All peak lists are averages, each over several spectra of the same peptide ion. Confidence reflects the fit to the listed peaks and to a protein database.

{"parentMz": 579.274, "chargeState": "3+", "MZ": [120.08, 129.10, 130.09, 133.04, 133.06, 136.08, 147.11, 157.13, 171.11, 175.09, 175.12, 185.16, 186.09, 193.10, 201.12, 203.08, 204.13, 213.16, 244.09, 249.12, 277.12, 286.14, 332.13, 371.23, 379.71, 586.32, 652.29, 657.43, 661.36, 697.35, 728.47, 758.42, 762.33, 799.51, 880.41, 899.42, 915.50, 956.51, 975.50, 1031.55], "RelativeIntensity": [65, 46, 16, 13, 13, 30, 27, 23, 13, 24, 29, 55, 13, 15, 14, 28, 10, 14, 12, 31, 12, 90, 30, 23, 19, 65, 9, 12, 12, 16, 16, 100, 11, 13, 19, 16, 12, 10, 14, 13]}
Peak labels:
  175.12 y1
  899.42 y8
  652.29 y12(2+)
  762.33 y14(2+)
  213.16 b2
  185.16 a2
  136.08 immonium Y
Best match: VIGYTDSTGGHDLNMR
Estimated probability: 90%
Formula: C72H114N22O26S
Calculated monoisotopic mass: 1734.7995 Da
Explained intensity: 16%
Bonds covered: 4 of 15
Residues whose order the peaks leave open: V1-I2, G3-Y4, T5-T8, G9-M15

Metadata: In terms of species, the sample is from Escherichia coli. Method used for fragmentation: HCD.